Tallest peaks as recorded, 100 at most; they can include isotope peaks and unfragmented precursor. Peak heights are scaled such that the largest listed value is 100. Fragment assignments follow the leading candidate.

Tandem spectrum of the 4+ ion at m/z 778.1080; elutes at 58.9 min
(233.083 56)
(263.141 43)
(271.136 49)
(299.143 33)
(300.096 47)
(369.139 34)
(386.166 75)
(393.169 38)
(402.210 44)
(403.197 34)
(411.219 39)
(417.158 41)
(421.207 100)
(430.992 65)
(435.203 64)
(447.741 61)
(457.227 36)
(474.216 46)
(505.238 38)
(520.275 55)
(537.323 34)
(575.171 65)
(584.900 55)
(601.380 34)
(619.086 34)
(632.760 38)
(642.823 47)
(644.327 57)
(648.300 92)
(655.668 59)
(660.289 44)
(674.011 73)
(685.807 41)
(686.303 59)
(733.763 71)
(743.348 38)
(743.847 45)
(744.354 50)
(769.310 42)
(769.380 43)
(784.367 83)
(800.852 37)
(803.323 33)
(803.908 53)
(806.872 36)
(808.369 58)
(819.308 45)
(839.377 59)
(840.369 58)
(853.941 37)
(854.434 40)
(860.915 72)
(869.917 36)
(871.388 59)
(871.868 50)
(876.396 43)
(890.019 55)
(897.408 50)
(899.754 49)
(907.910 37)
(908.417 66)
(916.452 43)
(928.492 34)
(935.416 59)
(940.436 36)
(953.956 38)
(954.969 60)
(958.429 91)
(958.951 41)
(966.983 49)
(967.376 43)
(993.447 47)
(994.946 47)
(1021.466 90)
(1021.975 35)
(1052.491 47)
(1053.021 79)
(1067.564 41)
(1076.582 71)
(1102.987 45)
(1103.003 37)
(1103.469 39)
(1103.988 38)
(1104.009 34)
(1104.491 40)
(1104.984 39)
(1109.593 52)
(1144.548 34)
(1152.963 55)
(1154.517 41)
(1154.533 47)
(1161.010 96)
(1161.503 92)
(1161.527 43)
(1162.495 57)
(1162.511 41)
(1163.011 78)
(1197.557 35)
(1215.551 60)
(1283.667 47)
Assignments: 685.807 is y12²⁺, 806.872 is y14²⁺, 871.388 is y15²⁺, 1021.466 is y19²⁺, 1102.987 is y20²⁺, 421.207 is b3, 520.275 is b4, 403.197 is b3-H2O, 686.303 is y12²⁺+i, 1021.975 is y19²⁺+i
Rank 1: [+57.0215]-SIYVGNVDYGATAEELEAHFHGC[+57.0215]GSVNR [less likely]

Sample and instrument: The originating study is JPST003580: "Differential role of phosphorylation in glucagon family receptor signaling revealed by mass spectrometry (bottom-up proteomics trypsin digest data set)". The origin of the sample is Homo sapiens. Experimental condition: strain: FreeStyle 293-F; material: cells; treatment: biotinylated GCGR antagonist; dose: 1 µM; time: 10 min. Proteins were digested with trypsin.